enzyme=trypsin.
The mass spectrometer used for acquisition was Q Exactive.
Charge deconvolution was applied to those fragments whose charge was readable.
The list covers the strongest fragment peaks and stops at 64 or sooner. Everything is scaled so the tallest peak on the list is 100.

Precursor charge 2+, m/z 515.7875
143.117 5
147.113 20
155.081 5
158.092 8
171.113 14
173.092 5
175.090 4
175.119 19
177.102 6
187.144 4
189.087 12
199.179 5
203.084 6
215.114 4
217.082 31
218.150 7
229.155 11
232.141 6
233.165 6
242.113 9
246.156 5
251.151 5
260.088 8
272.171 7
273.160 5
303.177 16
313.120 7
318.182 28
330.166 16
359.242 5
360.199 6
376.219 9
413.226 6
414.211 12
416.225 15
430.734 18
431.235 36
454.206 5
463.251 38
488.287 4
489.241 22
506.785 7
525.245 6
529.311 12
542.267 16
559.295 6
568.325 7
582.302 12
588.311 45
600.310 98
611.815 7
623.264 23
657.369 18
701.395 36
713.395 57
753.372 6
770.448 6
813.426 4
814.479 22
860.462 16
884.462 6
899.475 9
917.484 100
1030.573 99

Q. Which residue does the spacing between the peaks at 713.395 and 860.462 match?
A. The residue matching the gap of 147.067 is phenylalanine (F), residue mass 147.068.

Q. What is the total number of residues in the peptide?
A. The peptide has 10 residues.

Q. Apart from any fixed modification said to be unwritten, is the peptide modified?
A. Modifications to report: none.

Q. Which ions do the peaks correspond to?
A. y1 +K 147.113, y2 +A 218.150, y4 +GT 376.219, y5 +S 463.251, y6 +H 600.310, y7 +L 713.395, y8 +F 860.462, y8^2 430.734, y9 +G 917.484, b2 +LG 171.113, b3 +F 318.182, b5 +LH 568.325, b8 +SGT 813.426, b9 +A 884.462, y6-H2O 582.302, y9-H2O 899.475, a2 143.117, prec-H2O^2 506.785, prec 1030.573, internal-TA-H2O 155.081, internal-TA 173.092, internal-LH 251.151

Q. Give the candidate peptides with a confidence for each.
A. LGFLHSGTAK (near certain, 99%)

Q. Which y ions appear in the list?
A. y1, y2, y4, y5, y6, y7, y8 and y9.

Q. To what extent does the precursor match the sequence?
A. The error is -0.3 ppm relative to the theoretical m/z of 515.7876.

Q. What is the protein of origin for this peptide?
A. Cellular tumor antigen p53 (TP53, P04637), residues 111 to 120.

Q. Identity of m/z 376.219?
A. The ion y4 accounts for m/z 376.219: the last 4 residues (GTAK), charge 1+.